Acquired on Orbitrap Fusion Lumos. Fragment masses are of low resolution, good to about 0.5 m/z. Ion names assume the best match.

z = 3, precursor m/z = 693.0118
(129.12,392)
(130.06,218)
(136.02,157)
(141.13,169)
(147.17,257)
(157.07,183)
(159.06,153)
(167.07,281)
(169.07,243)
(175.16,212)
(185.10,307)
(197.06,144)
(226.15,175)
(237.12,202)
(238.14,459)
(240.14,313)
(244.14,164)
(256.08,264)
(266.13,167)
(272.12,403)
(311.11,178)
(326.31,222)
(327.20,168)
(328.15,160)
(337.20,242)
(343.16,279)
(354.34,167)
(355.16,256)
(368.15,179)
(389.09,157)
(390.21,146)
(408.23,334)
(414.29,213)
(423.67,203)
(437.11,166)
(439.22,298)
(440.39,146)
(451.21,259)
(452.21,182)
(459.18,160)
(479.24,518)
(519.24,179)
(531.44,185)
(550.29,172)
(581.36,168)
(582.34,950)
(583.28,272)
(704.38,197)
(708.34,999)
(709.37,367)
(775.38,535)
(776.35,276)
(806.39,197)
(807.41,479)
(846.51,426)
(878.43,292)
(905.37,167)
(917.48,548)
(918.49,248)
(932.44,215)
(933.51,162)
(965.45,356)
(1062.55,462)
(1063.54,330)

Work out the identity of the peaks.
{"175.16": "y(1) +R", "272.12": "y(2) +P", "343.16": "y(3) +A", "414.29": "y(4) +A", "582.34": "y(6) +PA", "806.39": "y(8) +GS[Phospho]", "905.37": "y(9) +V", "169.07": "b(2) +AP", "240.14": "b(3) +A", "311.11": "b(4) +A", "439.22": "b(5) +Q", "704.38": "b(8) +PPA", "775.38": "b(9) +A", "846.51": "b(10) +A", "917.48": "b(11) +A", "459.18": "b(11)²⁺", "157.07": "y(1)-H2O", "708.34": "y(8)-H3PO4", "807.41": "y(9)-H3PO4", "878.43": "y(10)-H3PO4", "519.24": "b(6)-NH3", "141.13": "a(2)", "583.28": "y(6) isotope", "709.37": "y(8)-H3PO4 isotope", "776.35": "b(9) isotope", "918.49": "b(11) isotope"}

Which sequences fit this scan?
APAAQPPAAAAPSAVGS[Phospho]PAAAPR (confident, 99%)

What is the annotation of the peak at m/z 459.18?
That's b(11)²⁺ at m/z 459.18, in other words the first 11 residues (APAAQPPAAAA), charge 2+.

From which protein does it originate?
Coiled-coil-helix-coiled-coil-helix domain-containing protein 2 (Chchd2, Q9D1L0), residues 29 to 51.

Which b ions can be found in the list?
b2, b3, b4, b5, b8, b9, b10 and b11.

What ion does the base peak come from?
The ion observed at m/z 708.34 is y(8)-H3PO4. It represents the last 8 residues (GSPAAAPR), charge 1+ after loss of phosphoric acid.